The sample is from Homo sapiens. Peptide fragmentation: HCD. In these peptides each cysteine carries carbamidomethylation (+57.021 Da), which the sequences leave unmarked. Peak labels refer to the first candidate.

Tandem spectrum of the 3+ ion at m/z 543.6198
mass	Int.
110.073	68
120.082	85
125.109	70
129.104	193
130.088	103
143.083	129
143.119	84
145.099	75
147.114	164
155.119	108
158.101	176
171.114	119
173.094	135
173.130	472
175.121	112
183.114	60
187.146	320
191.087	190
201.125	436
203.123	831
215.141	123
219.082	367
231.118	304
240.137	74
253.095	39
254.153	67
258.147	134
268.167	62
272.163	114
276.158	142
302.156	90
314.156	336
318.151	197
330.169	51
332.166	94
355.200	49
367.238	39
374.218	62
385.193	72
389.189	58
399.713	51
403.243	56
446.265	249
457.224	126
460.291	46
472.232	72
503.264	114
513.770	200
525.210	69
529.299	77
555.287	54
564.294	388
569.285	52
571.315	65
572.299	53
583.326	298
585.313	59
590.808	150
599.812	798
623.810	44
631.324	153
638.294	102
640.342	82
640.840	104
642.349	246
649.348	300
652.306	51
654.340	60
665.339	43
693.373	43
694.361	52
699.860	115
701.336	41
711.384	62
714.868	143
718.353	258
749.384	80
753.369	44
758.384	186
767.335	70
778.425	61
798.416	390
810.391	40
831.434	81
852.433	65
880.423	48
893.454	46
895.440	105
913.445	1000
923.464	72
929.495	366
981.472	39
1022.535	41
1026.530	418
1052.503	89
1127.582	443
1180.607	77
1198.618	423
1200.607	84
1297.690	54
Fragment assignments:
147.11	y1+
276.16	y2+
446.27	y4+
583.33	y5+
711.38	y6+
798.42	y7+
399.71	y7++
913.45	y8+
457.22	y8++
1026.53	y9+
513.77	y9++
1127.58	y10+
564.29	y10++
1198.62	y11+
599.81	y11++
1297.69	y12+
649.35	y12++
714.87	y13++
758.38	y14++
201.13	b2+
332.17	b3+
831.43	b8+
129.10	y1-H2O+
130.09	y1-NH3+
258.15	y2-H2O+
693.37	y6-H2O+
694.36	y6-NH3+
895.44	y8-H2O+
555.29	y10-H2O++
1180.61	y11-H2O+
590.81	y11-H2O++
640.34	y12-H2O++
640.84	y12-NH3++
749.38	y14-H2O++
183.11	b2-H2O+
314.16	b3-H2O+
585.31	b6-H2O+
173.13	a2+
143.12	int VA-CO
145.10	int AT-CO
171.11	int VA
173.09	int AT
187.15	int TI-CO
191.09	int SM-CO
203.12	int MV-CO
215.14	int TI
219.08	int SM
231.12	int MV
254.15	int VAT-H2O
272.16	int VAT
302.16	int MVA
318.15	int SMV
330.17	int TID
389.19	int SMVA
110.07	Imm-H
Peptide call: LSMVATIDSQHGIEK
How sure: 0.99
Calculated mass: 1627.8240 Da; Mass error: +8.3 ppm; Explained intensity: 75%; Bonds covered: 13 of 14; Protein match: von Willebrand factor A domain-containing protein 5A (VWA5A, O00534); Position in protein: 180-194; Species: Homo sapiens